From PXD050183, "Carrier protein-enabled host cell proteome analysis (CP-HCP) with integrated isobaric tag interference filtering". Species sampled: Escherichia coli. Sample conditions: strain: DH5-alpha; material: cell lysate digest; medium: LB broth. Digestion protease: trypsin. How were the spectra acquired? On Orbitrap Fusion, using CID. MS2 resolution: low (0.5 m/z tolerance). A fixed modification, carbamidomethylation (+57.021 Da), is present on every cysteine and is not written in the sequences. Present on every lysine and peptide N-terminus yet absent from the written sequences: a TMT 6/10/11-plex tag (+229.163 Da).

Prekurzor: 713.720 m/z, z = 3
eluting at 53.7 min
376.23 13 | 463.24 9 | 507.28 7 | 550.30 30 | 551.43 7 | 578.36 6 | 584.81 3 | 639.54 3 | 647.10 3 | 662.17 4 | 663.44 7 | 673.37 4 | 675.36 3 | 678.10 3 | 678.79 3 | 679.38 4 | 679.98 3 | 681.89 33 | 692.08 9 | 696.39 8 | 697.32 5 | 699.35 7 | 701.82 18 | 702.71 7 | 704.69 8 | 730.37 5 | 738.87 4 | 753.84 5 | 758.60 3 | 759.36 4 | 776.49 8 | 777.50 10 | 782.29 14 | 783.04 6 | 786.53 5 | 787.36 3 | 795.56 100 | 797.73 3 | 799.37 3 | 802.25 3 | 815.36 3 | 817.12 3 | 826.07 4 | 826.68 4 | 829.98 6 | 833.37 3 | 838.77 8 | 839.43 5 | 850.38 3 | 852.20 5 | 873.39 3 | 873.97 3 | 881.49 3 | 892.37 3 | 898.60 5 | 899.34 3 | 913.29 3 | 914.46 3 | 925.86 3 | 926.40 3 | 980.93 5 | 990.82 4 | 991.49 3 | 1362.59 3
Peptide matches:
1. FDTIADNENLNISSK: 0.99
Elemental formula: C87[13C]8H153N21[15N]2O32 | Calculated mass: 2138.1261 Da | Intensity explained: 47% | Bond coverage: 6 of 14 | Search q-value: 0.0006 | From protein: Membrane protein insertase YidC (yidC, P65625) | Position in protein: 235-249 | Taxon: Escherichia coli
Identified fragments:
- 376.23: y1
- 463.24: y2
- 550.30: y3
- 663.44: y4
- 777.50: y5
- 892.37: b6
- 738.87: b11 2+
- 795.56: b12 2+
- 838.77: b13 2+
- 681.89: y10 2+ or b10 2+
- 551.43: y3 isotope